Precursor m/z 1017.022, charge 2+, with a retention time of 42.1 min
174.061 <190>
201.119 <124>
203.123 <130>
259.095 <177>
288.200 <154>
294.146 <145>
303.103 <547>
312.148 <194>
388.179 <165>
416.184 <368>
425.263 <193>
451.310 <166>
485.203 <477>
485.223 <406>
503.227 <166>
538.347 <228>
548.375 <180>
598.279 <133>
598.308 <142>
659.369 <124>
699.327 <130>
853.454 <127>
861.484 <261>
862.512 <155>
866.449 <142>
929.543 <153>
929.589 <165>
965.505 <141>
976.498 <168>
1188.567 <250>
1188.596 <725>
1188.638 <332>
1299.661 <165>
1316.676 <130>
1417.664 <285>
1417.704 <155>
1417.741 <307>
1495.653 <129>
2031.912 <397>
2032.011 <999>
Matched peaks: 288.200: y2+ | 425.263: y3+ | 538.347: y4+ | 861.484: y6+ | 976.498: y7+ | 1188.596: y9+ | 1417.704: y11+ | 174.061: b1+ | 303.103: b2+ | 416.184: b3+ | 503.227: b4+ | 1495.653: b12+ | 485.203: b4-H2O+ | 598.279: b5-H2O+ | 699.327: b6-H2O+
Rank 1: [Acetyl]-MELSITQPDDWHLHLR
Estimated confidence: 99%
PTMs: acetylation on the N-terminus
Elemental formula: C90H137N25O27S
Calculated mass: 2031.9836 Da
Explained intensity: 41%
Bonds covered: 11 of 15
Neutral mass: 2032.029 Da

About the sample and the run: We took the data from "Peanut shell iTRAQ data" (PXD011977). Biological source: Arachis hypogaea. Sample details: run type: fraction series; material: shell; extract: high-pH reversed-phase peptide fraction; itraq channels: mixed treatment conditions. Cleaved with trypsin. Spectra were acquired on TripleTOF 5600.